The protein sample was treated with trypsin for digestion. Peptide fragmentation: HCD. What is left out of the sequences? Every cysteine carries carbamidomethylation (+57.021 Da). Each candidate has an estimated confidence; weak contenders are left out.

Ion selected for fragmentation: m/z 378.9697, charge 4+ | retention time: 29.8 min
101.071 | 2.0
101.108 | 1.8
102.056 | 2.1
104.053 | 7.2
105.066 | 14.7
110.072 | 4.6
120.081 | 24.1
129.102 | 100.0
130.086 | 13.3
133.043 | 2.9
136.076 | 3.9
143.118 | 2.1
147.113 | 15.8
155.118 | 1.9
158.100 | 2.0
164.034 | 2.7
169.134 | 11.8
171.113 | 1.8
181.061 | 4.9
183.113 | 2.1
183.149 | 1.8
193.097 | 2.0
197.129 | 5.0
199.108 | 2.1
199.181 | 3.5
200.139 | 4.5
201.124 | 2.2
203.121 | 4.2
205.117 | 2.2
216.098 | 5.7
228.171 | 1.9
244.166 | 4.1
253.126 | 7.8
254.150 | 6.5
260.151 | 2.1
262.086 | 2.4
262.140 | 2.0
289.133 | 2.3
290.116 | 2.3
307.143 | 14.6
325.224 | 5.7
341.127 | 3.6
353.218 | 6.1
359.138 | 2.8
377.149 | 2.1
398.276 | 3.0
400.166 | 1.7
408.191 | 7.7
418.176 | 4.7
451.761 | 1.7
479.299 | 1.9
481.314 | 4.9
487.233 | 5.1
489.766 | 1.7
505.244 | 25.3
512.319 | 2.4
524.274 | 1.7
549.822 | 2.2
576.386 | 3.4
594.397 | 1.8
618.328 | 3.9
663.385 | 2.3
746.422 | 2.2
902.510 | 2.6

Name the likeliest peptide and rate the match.
SQAKPVGVKIPTCK
Confidence in the match: 99%

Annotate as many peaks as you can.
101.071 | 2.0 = imm Q
101.108 | 1.8 = imm K
102.056 | 2.1 = unassigned
104.053 | 7.2 = unassigned
105.066 | 14.7 = unassigned
110.072 | 4.6 = unassigned
120.081 | 24.1 = unassigned
129.102 | 100.0 = y1-H2O
130.086 | 13.3 = y1-NH3
133.043 | 2.9 = imm C(cam)
136.076 | 3.9 = unassigned
143.118 | 2.1 = unassigned
147.113 | 15.8 = y1
155.118 | 1.9 = unassigned
158.100 | 2.0 = unassigned
164.034 | 2.7 = unassigned
169.134 | 11.8 = unassigned
171.113 | 1.8 = unassigned
181.061 | 4.9 = unassigned
183.113 | 2.1 = unassigned
183.149 | 1.8 = unassigned
193.097 | 2.0 = unassigned
197.129 | 5.0 = unassigned
199.108 | 2.1 = unassigned
199.181 | 3.5 = unassigned
200.139 | 4.5 = unassigned
201.124 | 2.2 = unassigned
203.121 | 4.2 = unassigned
205.117 | 2.2 = unassigned
216.098 | 5.7 = b2
228.171 | 1.9 = unassigned
244.166 | 4.1 = unassigned
253.126 | 7.8 = y4++
254.150 | 6.5 = int(PVG)
260.151 | 2.1 = unassigned
262.086 | 2.4 = unassigned
262.140 | 2.0 = unassigned
289.133 | 2.3 = y2-H2O
290.116 | 2.3 = y2-NH3
307.143 | 14.6 = y2
325.224 | 5.7 = int(KPV)
341.127 | 3.6 = int(PTC-H2O)
353.218 | 6.1 = int(PVGV)
359.138 | 2.8 = int(PTC)
377.149 | 2.1 = unassigned
398.276 | 3.0 = int(GVKI)
400.166 | 1.7 = unassigned
408.191 | 7.7 = y3
418.176 | 4.7 = unassigned
451.761 | 1.7 = y8++
479.299 | 1.9 = unassigned
481.314 | 4.9 = int(PVGVK)
487.233 | 5.1 = y4-H2O
489.766 | 1.7 = unassigned
505.244 | 25.3 = y4
512.319 | 2.4 = unassigned
524.274 | 1.7 = unassigned
549.822 | 2.2 = y10++
576.386 | 3.4 = unassigned
594.397 | 1.8 = int(PVGVKI)
618.328 | 3.9 = y5
663.385 | 2.3 = unassigned
746.422 | 2.2 = y6
902.510 | 2.6 = y8

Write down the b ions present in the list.
b2.

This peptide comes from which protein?
Activator of 90 kDa heat shock protein ATPase homolog 1 (Ahsa1, Q8BK64), residues 195 to 208.

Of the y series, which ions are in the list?
y1, y2, y3, y4, y5, y6, y8 and y10.

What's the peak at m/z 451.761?
Peak at m/z 451.761, assigned y8++: the last 8 residues (GVKIPTCK), charge 2+.